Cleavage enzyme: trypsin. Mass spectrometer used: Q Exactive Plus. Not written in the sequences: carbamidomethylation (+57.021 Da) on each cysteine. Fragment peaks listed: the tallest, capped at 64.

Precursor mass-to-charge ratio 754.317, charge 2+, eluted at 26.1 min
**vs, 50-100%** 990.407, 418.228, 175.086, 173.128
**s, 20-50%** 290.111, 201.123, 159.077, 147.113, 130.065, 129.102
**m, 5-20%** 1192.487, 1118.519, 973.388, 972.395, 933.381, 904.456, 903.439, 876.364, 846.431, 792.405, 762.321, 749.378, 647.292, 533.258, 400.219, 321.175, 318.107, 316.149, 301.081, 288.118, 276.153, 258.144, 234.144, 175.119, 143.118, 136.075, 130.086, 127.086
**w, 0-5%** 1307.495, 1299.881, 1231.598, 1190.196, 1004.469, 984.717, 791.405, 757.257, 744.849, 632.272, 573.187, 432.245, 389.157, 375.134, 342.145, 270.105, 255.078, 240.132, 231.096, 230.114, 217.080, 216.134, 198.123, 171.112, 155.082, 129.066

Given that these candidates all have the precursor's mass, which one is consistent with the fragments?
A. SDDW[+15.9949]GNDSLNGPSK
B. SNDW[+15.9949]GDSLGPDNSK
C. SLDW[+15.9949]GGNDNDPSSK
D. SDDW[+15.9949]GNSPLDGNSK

C
Count of matched b and y ions: 2 for A, 2 for B, 15 for C and 2 for D.

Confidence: good
Annotation:
147.113,y1
234.144,y2
321.175,y3
418.228,y4
533.258,y5
647.292,y6
762.321,y7
876.364,y8
933.381,y9
990.407,y10
1192.487,y11
1307.495,y12
201.123,b2
316.149,b3
632.272,b6
129.102,y1-H2O
130.086,y1-NH3
216.134,y2-H2O
400.219,y4-H2O
972.395,y10-H2O
973.388,y10-NH3
173.128,a2
290.111,internal-DW[+15.9949]-CO
318.107,internal-DW[+15.9949]